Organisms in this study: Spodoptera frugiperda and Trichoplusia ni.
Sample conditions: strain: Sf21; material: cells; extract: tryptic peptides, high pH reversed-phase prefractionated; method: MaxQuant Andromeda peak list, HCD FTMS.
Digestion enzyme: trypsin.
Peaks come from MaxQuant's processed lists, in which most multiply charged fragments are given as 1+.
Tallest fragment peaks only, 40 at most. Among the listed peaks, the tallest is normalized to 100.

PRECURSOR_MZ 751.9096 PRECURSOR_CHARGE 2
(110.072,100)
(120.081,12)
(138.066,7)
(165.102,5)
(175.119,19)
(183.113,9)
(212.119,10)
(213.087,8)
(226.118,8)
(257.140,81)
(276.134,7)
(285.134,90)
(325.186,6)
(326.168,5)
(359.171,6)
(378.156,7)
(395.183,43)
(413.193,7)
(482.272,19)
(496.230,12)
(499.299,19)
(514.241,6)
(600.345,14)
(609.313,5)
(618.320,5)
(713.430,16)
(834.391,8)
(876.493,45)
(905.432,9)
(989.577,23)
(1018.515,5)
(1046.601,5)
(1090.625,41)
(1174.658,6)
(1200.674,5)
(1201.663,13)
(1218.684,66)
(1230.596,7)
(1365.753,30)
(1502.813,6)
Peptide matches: {"HFQTIYLTPQVR": "secure"}
PTMs: none | Elemental formula: C70H107N19O18 | Theoretical neutral mass: 1501.8041 Da | Error: +0.3 ppm | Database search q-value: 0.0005 | Neutral mass: 1501.805 Da
Peaks accounted for: 110.072: imm. H | 120.081: imm. F | 175.119: y_1 | 226.118: internal-PQ | 257.140: a_2 | 276.134: internal-FQ | 285.134: b_2 | 325.186: internal-PQV | 395.183: b_3-H2O | 413.193: b_3 | 482.272: y_4-NH3 | 496.230: b_4-H2O | 499.299: y_4 | 514.241: b_4 | 600.345: y_5 | 609.313: b_5-H2O | 713.430: y_6 | 876.493: y_7 | 989.577: y_8 | 1090.625: y_9 | 1200.674: y_10-H2O | 1201.663: y_10-NH3 | 1218.684: y_10 | 1365.753: y_11 | 1502.813: precursor